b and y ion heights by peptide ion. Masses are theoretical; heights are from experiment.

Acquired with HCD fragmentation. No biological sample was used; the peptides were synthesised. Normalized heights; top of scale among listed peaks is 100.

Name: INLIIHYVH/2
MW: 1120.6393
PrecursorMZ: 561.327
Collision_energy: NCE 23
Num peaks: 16
156.077 63 y1
228.134 89 b2
255.145 10 y2
341.218 99 b3
418.208 23 y3
447.763 47 y7++
454.302 42 b4
504.785 62 y8++
555.267 45 y4
567.386 11 b5
668.352 100 y5
781.436 65 y6
867.509 7 b7
894.520 55 y7
966.577 44 b8
1008.562 17 y8

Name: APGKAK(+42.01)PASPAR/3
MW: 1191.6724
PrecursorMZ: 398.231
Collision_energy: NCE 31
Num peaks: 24
169.097 12 b2
172.108 8 y3++
175.119 15 y1
215.624 2 y4++
246.156 4 y2
298.182 5 b6++
299.669 15 y6++
343.209 40 y3
346.708 14 b7++
354.214 11 b4
382.227 2 b8++
384.722 3 y7++
425.251 2 b5
430.241 54 y4
484.288 7 y9++
501.278 25 y5
512.799 24 y10++
561.325 18 y11++
595.356 11 b6
598.331 100 y6
692.409 2 b7
768.436 11 y7
839.473 18 y8
1024.590 2 y10

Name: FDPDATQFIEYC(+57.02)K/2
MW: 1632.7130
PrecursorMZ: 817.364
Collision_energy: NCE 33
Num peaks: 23
147.113 22 y1
263.103 38 b2
307.143 88 y2
360.155 2 b3
430.205 2 y6++
470.207 84 y3
475.182 2 b4
546.219 16 b5
599.249 85 y4
647.267 7 b6
686.316 100 y11++
712.333 56 y5
743.830 1 y12++
775.326 7 b7
859.402 82 y6
922.394 4 b8
987.460 42 y7
1035.478 3 b9
1088.508 63 y8
1159.545 53 y9
1274.572 46 y10
1371.625 34 y11
1486.652 2 y12